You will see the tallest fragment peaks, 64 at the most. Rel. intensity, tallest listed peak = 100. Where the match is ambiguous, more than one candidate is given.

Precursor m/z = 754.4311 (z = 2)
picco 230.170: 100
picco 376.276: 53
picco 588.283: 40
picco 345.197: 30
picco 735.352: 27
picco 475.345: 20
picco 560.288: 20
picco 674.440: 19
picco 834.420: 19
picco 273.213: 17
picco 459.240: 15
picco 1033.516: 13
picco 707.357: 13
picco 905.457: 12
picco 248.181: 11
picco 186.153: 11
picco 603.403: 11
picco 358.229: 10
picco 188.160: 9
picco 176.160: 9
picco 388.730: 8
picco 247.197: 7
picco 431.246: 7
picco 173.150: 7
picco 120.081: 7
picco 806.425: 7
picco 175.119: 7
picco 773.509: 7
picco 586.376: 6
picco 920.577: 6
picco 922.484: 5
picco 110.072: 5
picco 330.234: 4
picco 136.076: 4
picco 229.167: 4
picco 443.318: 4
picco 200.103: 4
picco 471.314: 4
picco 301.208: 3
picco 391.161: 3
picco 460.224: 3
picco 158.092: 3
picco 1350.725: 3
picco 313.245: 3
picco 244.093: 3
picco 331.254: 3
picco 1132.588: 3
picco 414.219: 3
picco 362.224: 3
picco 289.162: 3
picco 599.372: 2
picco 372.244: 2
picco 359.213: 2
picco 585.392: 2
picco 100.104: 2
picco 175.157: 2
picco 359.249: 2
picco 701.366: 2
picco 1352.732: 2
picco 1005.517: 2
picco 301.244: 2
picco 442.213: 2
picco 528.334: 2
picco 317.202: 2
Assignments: y1 +K(+229.16) = 376.276, y2 +V = 475.345, y3 +Q = 603.403, y4 +A = 674.440, y5 +V = 773.509, y6 +F = 920.577, b1 +(+229.16)-D = 345.197, b2 +N = 459.240, b3 +E = 588.283, b4 +F = 735.352, b5 +V = 834.420, b6 +A = 905.457, b7 +Q = 1033.516, b8 +V = 1132.588, y1-NH3 = 359.249, y3-H2O = 585.392, y3-NH3 = 586.376, b2-NH3 = 442.213, a1 = 317.202, a2 = 431.246, a3 = 560.288, a4 = 707.357, a5 = 806.425, a7 = 1005.517, internal AQ = 200.103, internal NE = 244.093, internal NEF = 391.161, immonium F = 120.081, intact tag = 230.170
Potential peptides:
  (+229.16)-DNEFVAQVK(+229.16) (confidence 99%)
PTMs: a TMT 6/10/11-plex tag on the N-terminus and a TMT 6/10/11-plex tag on K9
Calculated mass: 1506.8448 Da
Intensity explained: 73%
Neutral mass: 1506.848 Da
Stretches of unproven order: none

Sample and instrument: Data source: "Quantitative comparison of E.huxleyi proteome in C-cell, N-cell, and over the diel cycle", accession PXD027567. Source organism: Emiliania huxleyi. Enzymatic digestion was performed using trypsin. MS2 spectra: HCD, acquired on Q Exactive HF.